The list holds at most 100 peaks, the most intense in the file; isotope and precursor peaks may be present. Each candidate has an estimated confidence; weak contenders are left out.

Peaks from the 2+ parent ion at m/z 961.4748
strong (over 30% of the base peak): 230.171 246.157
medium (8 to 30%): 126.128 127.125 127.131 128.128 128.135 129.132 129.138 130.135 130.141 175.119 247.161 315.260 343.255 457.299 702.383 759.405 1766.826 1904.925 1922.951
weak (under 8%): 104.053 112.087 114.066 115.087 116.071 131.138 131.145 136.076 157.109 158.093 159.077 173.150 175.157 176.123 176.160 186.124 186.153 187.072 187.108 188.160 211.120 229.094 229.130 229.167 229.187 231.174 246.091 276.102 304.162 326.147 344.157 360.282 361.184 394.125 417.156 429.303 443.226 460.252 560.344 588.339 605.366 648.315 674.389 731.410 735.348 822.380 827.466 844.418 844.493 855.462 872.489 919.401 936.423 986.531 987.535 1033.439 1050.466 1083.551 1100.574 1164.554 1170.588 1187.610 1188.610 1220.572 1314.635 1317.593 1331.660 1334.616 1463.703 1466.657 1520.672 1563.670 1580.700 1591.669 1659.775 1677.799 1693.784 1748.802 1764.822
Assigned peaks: 175.119 = y1, 246.157 = y2, 361.184 = y3, 460.252 = y4, 648.315 = y6, 735.348 = y7, 822.380 = y8, 936.423 = y9, 1050.466 = y10, 1220.572 = y12, 1334.616 = y13, 343.255 = b1, 457.299 = b2, 588.339 = b3, 702.383 = b4, 759.405 = b5, 872.489 = b6, 986.531 = b7, 1100.574 = b8, 1187.610 = b9, 1331.660 = b11, 157.109 = y1-18, 158.093 = y1-17, 229.130 = y2-17, 344.157 = y3-17, 443.226 = y4-17, 919.401 = y9-17, 1033.439 = y10-17, 1317.593 = y13-17, 855.462 = b6-17, 1083.551 = b8-17, 1170.588 = b9-17, 1314.635 = b11-17, 1659.775 = b14-17, 315.260 = a1, 429.303 = a2, 560.344 = a3, 674.389 = a4, 731.410 = a5, 844.493 = a6, 159.077 = DA-28 internal, 187.072 = DA internal, 229.094 = NN internal, 246.091 = NM internal, 276.102 = SGM internal, 417.156 = NMNG internal, 104.053 = Imm-M, 112.087 = Imm-R-17, 230.171 = cleaved tag, 126.128 = reporter ion, 127.125 = reporter ion, 127.131 = reporter ion, 128.128 = reporter ion, 128.135 = reporter ion, 129.132 = reporter ion, 129.138 = reporter ion, 130.135 = reporter ion, 130.141 = reporter ion, 131.138 = reporter ion, 131.145 = reporter ion, 176.123 = y1 M+1, 231.174 = cleaved tag M+1, 247.161 = y2 M+1
Possible peptides: {"[+229.1629]-INMNGINNSSGMVDAR": "99%"}
Matched intensity: 82%; Protein: Ubiquitin-conjugating enzyme E2 variant 2 (UBE2V2, Q15819); Residues: 86-101; Species: Homo sapiens; Neutral mass: 1920.935 Da; Residues whose order the peaks leave open: none

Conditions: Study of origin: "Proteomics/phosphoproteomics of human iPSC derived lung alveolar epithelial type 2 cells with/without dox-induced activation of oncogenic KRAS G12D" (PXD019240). Species sampled: Homo sapiens. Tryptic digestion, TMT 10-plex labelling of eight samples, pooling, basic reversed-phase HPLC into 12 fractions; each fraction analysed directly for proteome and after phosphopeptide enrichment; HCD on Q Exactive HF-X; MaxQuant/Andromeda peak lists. The sample: strain: iPSC line with NKX2-1 GFP and SFTPC tdTomato reporters; material: iPSC-derived alveolar epithelial type 2 cells; genotype: doxycycline-inducible KRAS G12D in AAVS1; extract: whole proteome; tmt mix: doxycycline vs vehicle. Protein cleavage by trypsin. The instrument was Q Exactive HF-X. Fragment peaks have been charge-reduced to 1+ wherever their charge could be determined.